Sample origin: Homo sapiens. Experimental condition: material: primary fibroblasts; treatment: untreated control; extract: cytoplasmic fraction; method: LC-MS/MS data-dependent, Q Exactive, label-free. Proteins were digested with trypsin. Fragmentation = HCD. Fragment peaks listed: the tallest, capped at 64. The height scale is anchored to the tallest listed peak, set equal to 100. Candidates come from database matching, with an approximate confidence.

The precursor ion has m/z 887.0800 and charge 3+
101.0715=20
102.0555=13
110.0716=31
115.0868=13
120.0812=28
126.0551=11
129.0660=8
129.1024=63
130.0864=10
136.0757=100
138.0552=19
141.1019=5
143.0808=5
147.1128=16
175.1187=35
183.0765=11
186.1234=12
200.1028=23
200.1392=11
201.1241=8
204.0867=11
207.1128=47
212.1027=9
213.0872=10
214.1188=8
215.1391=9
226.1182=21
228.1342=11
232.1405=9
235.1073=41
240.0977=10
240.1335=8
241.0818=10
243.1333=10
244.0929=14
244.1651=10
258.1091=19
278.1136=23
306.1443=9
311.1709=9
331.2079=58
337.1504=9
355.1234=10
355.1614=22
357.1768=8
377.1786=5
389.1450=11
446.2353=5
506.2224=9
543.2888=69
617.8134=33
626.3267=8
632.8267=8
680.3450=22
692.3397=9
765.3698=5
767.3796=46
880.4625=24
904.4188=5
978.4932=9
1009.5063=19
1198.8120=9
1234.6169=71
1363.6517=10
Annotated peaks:
* 175.1187 = y1
* 232.1405 = y2
* 331.2079 = y3
* 446.2353 = y4
* 543.2888 = y5
* 680.3450 = y6
* 767.3796 = y7
* 880.4625 = y8
* 1009.5063 = y9
* 1234.6169 = y11
* 617.8134 = y11++
* 1363.6517 = y12
* 235.1073 = b2
* 306.1443 = b3
* 207.1128 = a2
* 115.0868 = internal AA-CO
* 143.0808 = internal AA
* 186.1234 = internal NV-CO
* 200.1028 = internal AQ
* 201.1241 = internal IS
* 213.0872 = internal PD
* 214.1188 = internal NV
* 215.1391 = internal LE-CO
* 226.1182 = internal PQ
* 240.0977 = internal QE-H2O
* 243.1333 = internal LE
* 258.1091 = internal QE
* 278.1136 = internal YN
* 337.1504 = internal EPQ-H2O
* 355.1614 = internal EPQ
* 377.1786 = internal YNV
* 506.2224 = internal EYNV
* 692.3397 = internal PQEISH
* 101.0715 = immonium Q
* 102.0555 = immonium E
* 110.0716 = immonium H
* 136.0757 = immonium Y
Suggested sequence: YAAQEN[Deamidated]LEYNVEPQEISHPDVGR - doubtful, 35%; alternatively YAAQENLEYN[Deamidated]VEPQEISHPDVGR - doubtful, 35%; alternatively YAAQ[Deamidated]ENLEYNVEPQEISHPDVGR - doubtful, 25%
Too few site-determining ions to place the modification firmly.
From protein: F-box only protein 21 (FBXO21, O94952) | Observed mass: 2658.218 Da